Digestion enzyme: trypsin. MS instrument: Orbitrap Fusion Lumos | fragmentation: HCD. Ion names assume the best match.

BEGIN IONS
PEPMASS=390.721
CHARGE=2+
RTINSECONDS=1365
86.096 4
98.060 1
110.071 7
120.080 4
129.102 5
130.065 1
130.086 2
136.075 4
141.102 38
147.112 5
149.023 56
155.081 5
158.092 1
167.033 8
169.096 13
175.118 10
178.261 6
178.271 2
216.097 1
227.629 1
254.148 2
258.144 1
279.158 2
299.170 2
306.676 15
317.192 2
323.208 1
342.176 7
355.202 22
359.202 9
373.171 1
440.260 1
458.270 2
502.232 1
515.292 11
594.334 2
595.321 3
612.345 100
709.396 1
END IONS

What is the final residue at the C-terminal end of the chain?
R, arginine.

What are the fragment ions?
175.118 (y1 +R), 359.202 (y3 +PS), 458.270 (y4 +V), 515.292 (y5 +G), 612.345 (y6 +P), 306.676 (y6 2+), 709.396 (y7 +P), 355.202 (y7 2+), 169.096 (b2 +AP), 158.092 (y1-NH3), 342.176 (y3-NH3), 440.260 (y4-H2O), 594.334 (y6-H2O), 595.321 (y6-NH3), 141.102 (a2), 155.081 (int. PG), 254.148 (int. PGV)

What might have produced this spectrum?
APPGVPSR
Assignment confidence: very strong

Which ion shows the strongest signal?
At m/z 612.345: y6, corresponding to the last 6 residues (PGVPSR), charge 1+.

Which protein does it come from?
Dynamin-1 (DNM1, A0A096P0L7, Papio anubis), residues 839 to 846.